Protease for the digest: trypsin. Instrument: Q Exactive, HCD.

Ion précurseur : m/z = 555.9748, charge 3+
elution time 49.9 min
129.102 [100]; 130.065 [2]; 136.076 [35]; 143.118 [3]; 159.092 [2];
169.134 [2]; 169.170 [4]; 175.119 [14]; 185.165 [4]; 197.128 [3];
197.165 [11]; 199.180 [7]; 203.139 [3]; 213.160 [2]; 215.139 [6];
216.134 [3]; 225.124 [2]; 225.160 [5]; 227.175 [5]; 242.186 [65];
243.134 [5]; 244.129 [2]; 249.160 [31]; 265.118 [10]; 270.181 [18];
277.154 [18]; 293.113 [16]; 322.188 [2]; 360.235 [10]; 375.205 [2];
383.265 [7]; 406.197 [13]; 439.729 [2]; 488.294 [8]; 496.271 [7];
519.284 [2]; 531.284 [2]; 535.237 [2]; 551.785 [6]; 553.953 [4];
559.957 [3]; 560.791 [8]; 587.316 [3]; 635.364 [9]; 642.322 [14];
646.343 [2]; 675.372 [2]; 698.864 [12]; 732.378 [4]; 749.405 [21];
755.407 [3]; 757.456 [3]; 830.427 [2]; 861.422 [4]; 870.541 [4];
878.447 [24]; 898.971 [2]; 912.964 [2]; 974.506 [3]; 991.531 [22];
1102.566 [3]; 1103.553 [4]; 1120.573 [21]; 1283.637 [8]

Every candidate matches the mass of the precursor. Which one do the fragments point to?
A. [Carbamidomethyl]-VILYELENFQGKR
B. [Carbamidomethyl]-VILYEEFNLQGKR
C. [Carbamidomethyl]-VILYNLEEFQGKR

Option A. Count of matched b and y ions: 19 for A, 14 for B and 12 for C.

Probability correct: 0.85
Peaks accounted for:
ion	m/z
a1	129.102
imm(Y)	136.076
y1	175.119
internal-IL-CO	199.180
internal-EL-CO	215.139
internal-EL-H2O	225.124
internal-IL	227.175
a2	242.186
internal-EL	243.134
internal-LY-CO	249.160
internal-YE-CO	265.118
b2	270.181
internal-LY	277.154
internal-YE	293.113
y3	360.235
y6 2+	375.205
b3	383.265
internal-LYE	406.197
y7 2+	439.729
y4	488.294
y8 2+	496.271
internal-ILYE	519.284
internal-YELE	535.237
y9-H2O 2+	551.785
y9 2+	560.791
y5	635.364
y10 2+	642.322
b5	675.372
y11 2+	698.864
y6-NH3	732.378
y6	749.405
y12 2+	755.407
y7-NH3	861.422
y7	878.447
y8-NH3	974.506
y8	991.531
y9-H2O	1102.566
y9-NH3	1103.553
y9	1120.573
y10	1283.637